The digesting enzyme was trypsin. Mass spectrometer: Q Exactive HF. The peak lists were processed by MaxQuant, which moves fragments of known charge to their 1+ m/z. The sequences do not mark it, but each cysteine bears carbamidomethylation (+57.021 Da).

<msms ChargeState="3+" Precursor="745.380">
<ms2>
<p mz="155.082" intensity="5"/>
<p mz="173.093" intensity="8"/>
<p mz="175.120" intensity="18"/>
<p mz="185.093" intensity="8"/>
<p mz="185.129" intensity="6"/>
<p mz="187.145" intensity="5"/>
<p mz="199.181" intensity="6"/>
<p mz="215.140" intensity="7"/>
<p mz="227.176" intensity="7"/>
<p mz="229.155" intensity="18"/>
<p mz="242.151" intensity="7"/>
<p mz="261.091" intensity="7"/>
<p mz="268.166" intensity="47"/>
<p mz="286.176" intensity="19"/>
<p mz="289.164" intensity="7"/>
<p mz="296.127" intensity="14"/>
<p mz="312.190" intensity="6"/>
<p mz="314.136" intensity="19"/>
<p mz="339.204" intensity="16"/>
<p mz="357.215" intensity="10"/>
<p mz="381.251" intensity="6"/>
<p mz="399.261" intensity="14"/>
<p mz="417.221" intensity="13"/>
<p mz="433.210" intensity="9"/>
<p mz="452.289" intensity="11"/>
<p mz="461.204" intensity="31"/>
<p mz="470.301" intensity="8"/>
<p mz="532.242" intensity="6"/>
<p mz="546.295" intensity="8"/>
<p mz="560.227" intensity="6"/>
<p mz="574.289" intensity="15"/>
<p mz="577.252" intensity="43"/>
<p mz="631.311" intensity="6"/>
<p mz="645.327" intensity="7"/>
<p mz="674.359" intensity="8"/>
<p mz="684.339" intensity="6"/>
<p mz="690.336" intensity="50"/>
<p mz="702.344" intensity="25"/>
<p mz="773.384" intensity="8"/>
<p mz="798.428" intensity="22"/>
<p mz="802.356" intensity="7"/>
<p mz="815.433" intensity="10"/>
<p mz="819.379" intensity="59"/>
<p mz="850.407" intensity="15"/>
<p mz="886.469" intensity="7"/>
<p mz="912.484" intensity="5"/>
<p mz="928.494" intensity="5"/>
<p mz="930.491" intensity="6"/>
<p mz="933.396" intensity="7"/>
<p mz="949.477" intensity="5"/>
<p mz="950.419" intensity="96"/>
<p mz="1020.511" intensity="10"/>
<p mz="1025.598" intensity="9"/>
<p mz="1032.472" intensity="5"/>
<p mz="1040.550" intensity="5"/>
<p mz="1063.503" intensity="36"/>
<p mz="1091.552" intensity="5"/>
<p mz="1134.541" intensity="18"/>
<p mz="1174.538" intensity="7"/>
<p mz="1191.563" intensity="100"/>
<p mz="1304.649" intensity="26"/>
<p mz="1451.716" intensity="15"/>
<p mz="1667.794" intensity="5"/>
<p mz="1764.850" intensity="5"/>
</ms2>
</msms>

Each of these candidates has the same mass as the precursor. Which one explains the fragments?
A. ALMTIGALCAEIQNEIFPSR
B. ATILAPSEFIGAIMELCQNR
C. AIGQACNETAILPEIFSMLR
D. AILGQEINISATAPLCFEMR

Best fit: B
Per candidate, the matched b and y ions number 3 for A, 19 for B, 3 for C and 2 for D.

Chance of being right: 99%
Assignments:
175.120 → y1
289.164 → y2
417.221 → y3
577.252 → y4
690.336 → y5
819.379 → y6
950.419 → y7
1063.503 → y8
1134.541 → y9
1191.563 → y10
1304.649 → y11
1451.716 → y12
1667.794 → y14
1764.850 → y15
173.093 → b2
286.176 → b3
399.261 → b4
470.301 → b5
930.491 → b9
560.227 → y4-NH3
802.356 → y6-NH3
933.396 → y7-NH3
1174.538 → y10-NH3
155.082 → b2-H2O
268.166 → b3-H2O
381.251 → b4-H2O
452.289 → b5-H2O
912.484 → b9-H2O
185.093 → int(PS)
185.129 → int(LA)
187.145 → int(TI-CO)
199.181 → int(IL-CO)
215.140 → int(TI)
227.176 → int(IL)
242.151 → int(IGA)
261.091 → int(ME)
296.127 → int(PSE-H2O)
314.136 → int(PSE)
461.204 → int(PSEF)
574.289 → int(PSEFI)
631.311 → int(PSEFIG)